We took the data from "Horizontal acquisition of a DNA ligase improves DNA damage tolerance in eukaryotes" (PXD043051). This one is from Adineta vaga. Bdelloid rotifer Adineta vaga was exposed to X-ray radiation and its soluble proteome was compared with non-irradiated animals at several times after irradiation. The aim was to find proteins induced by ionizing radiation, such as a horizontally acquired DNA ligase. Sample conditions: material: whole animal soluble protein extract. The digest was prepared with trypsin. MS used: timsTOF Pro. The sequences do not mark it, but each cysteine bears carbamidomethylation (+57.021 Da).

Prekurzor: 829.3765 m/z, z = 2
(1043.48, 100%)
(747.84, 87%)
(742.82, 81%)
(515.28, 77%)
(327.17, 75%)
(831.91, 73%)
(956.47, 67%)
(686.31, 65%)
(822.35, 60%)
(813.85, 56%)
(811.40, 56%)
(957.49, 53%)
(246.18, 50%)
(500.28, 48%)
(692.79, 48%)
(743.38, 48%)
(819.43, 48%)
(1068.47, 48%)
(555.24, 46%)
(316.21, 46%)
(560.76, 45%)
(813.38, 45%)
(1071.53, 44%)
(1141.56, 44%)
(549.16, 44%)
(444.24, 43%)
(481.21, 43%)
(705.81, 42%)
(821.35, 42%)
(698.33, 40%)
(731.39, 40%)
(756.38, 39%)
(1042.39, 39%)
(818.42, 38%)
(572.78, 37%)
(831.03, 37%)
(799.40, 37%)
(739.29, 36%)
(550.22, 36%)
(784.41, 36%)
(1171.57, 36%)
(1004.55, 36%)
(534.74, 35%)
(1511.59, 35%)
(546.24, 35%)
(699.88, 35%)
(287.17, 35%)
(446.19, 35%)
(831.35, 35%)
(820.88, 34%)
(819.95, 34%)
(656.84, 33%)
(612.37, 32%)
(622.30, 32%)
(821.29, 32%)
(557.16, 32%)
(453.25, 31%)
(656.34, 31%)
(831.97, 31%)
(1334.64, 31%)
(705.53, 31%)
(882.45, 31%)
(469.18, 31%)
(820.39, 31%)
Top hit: YCDDTGKSDEQIVK 90%
Modifications: only the fixed ones
Calculated mass: 1656.7301 Da
Error: +5.0 ppm
Intensity explained: 9%
Backbone bonds with an ion: 5 of 13
Fragment matches: 246.18 y2 +VK, 731.39 y6, 818.42 y7 +S, 1334.64 y12, 747.84 y13^2 +C